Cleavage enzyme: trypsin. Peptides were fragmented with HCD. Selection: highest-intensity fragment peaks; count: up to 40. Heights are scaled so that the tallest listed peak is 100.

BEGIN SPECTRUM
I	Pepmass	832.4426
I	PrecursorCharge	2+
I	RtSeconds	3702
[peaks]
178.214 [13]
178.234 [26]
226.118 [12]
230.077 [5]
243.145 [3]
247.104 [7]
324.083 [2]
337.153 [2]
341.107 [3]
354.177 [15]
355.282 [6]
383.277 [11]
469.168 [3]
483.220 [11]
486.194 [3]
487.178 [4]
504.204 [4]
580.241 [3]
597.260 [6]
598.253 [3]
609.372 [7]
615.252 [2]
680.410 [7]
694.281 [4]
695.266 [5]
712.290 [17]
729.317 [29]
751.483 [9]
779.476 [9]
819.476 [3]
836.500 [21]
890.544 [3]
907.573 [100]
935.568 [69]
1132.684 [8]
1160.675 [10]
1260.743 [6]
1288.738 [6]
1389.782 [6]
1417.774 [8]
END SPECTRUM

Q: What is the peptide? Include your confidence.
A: RIIPEAVGVPQQENN (very high, 99%)

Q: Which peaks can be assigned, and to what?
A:
mz,ion
226.118,internal PQ
230.077,y2-NH3
247.104,y2
354.177,internal PQQ
355.282,a3
383.277,b3
483.220,internal PQQE
486.194,y4-H2O
487.178,y4-NH3
504.204,y4
597.260,internal PQQEN
609.372,b5
680.410,b6
712.290,y6-NH3
729.317,y6
751.483,a7
779.476,b7
819.476,b8-NH3
836.500,b8
907.573,a9
935.568,b9
1132.684,a11
1160.675,b11
1260.743,a12
1288.738,b12
1389.782,a13
1417.774,b13

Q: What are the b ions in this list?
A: b3, b5, b6, b7, b8, b9, b11, b12 and b13.

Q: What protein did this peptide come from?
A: Protein HIRA (HIRA, Q9LXN4), residues 486 to 500; number of other genes with the same peptide: 1.

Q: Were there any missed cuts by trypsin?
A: The enzyme failed to cut after R1, giving a count of 1.